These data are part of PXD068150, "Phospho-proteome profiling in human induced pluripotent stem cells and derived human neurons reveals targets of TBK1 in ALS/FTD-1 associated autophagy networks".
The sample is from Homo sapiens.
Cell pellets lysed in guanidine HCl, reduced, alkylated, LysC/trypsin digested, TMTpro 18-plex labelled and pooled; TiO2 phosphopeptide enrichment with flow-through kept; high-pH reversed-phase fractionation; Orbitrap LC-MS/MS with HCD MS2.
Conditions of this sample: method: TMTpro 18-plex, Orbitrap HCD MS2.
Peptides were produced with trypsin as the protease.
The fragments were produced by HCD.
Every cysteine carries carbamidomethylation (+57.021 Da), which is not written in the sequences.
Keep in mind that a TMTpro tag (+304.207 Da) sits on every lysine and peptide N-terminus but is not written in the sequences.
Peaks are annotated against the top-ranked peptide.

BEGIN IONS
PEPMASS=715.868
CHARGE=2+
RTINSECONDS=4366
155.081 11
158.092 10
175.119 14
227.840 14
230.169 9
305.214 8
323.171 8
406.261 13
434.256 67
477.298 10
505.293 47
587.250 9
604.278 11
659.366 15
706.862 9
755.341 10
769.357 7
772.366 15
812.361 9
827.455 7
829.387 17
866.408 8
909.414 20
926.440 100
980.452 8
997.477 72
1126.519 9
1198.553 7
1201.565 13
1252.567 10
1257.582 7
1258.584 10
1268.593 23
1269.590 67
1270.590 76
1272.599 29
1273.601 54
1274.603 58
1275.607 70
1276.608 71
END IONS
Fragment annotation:
* 175.119 = y1
* 604.278 = y8
* 772.366 = y10
* 829.387 = y11
* 926.440 = y12
* 997.477 = y13
* 434.256 = b1
* 505.293 = b2
* 659.366 = b4
* 827.455 = b6
* 158.092 = y1-NH3
* 587.250 = y8-NH3
* 755.341 = y10-NH3
* 812.361 = y11-NH3
* 909.414 = y12-NH3
* 980.452 = y13-NH3
* 406.261 = a1
* 477.298 = a2
* 706.862 = parent-H2O++
* 155.081 = internal-PG
* 323.171 = internal-APGP
* 305.214 = cleaved tag
Candidate: EAPGPAGGGGGGSR (high)
Modified residues: only the fixed ones; Theoretical neutral mass: 1429.7234 Da; Bond coverage: 6 of 13; Species: Homo sapiens; Neutral mass: 1429.721 Da; Order not shown by the fragments: P5-A6, G7-S13